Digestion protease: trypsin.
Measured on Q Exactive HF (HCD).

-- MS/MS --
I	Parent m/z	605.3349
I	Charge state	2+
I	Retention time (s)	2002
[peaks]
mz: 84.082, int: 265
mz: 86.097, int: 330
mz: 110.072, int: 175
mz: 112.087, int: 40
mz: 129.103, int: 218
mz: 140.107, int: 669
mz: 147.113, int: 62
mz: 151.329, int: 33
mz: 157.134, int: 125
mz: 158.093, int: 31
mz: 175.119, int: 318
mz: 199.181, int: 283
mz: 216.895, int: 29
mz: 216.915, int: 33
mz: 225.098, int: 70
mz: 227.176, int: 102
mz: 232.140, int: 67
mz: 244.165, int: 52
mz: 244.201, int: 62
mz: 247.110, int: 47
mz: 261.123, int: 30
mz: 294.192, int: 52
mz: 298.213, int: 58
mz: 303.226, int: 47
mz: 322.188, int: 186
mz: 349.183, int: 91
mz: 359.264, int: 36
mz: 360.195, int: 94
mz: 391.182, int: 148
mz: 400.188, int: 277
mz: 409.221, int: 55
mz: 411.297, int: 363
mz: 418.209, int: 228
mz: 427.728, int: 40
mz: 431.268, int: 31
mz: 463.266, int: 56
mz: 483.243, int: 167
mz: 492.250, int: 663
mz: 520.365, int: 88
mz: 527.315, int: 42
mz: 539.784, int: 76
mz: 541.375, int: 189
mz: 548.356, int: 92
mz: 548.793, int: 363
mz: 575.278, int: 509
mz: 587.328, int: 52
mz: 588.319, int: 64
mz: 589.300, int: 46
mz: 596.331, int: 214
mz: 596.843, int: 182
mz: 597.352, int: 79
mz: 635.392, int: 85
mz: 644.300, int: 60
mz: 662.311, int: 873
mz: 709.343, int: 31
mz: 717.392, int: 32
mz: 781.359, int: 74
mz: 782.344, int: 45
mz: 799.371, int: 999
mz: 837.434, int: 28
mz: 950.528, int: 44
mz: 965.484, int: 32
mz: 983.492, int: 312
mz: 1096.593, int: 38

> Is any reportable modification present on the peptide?
Yes, it is modified: propionylation on K3.

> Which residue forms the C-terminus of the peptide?
Residue: arginine (R).

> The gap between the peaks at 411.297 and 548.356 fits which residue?
They sit 137.059 apart, and that matches histidine (H) (residue mass 137.059).

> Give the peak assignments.
175.119 -> y1 +R; 349.183 -> y3 +SS; 575.278 -> y5 +PE; 662.311 -> y6 +S; 799.371 -> y7 +H; 400.188 -> y7 2+; 983.492 -> y8 +K[+56.0262]; 492.250 -> y8 2+; 548.793 -> y9 2+ +L; 227.176 -> b2 +IL; 411.297 -> b3 +K[+56.0262]; 548.356 -> b4 +H; 635.392 -> b5 +S; 158.093 -> y1-NH3; 644.300 -> y6-H2O; 781.359 -> y7-H2O; 782.344 -> y7-NH3; 391.182 -> y7-H2O 2+; 965.484 -> y8-H2O; 483.243 -> y8-H2O 2+; 539.784 -> y9-H2O 2+; 199.181 -> a2; 520.365 -> a4; 596.331 -> precursor-H2O 2+; 225.098 -> HS internal; 294.192 -> K[+56.0262]H-CO internal; 298.213 -> LK[+56.0262] internal; 322.188 -> K[+56.0262]H internal; 409.221 -> K[+56.0262]HS internal; 86.097 -> L/I immonium; 110.072 -> H immonium; 112.087 -> R-NH3 immonium

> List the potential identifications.
ILK[+56.0262]HSPESSR (0.90)

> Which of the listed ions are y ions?
y1, y3, y5, y6, y7, y8 and y9.

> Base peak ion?
m/z 799.371 corresponds to y7, i.e. the last 7 residues (HSPESSR), charge 1+.